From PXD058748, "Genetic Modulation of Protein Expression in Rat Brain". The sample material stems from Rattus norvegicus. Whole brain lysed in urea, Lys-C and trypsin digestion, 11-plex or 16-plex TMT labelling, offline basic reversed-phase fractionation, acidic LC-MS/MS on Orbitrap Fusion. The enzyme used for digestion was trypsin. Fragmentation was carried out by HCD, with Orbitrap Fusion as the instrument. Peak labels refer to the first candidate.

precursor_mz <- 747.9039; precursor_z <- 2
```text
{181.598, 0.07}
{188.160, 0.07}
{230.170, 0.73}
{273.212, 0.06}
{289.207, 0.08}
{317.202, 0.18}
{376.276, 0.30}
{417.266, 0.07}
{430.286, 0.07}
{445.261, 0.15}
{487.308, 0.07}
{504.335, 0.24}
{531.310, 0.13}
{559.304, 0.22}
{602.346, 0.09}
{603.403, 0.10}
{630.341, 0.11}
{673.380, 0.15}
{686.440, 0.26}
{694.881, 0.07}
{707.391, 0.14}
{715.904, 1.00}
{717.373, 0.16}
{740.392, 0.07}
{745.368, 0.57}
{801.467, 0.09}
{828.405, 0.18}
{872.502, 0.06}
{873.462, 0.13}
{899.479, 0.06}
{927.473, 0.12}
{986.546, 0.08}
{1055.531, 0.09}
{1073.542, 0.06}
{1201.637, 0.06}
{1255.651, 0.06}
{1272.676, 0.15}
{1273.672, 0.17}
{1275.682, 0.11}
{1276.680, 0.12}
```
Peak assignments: 230.17 tag ion; 289.21 a1; 317.20 b1; 376.28 y1; 417.27 a2; 445.26 b2; 487.31 y2-NH3; 504.34 y2; 531.31 a3; 559.30 b3; 602.35 a4; 603.40 y3; 630.34 b4; 686.44 y4-CH4SO; 715.90 precursor-CH4SO 2+; 717.37 a5; 745.37 b5; 801.47 y5-CH4SO; 828.41 b6-CH4SO; 872.50 y6-CH4SO; 927.47 b7-CH4SO; 986.55 y7-CH4SO; 1055.53 b8-CH4SO
Suggested sequence: [TMT6plex]-SQNADM[Oxidation]VQK[TMT6plex] [secure, 99%]
Calculated monoisotopic mass: 1493.7914 Da
Mass error: +1.3 ppm
Matched intensity: 76%
Bonds covered: 8 of 8
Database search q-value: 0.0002
Taxon: Rattus norvegicus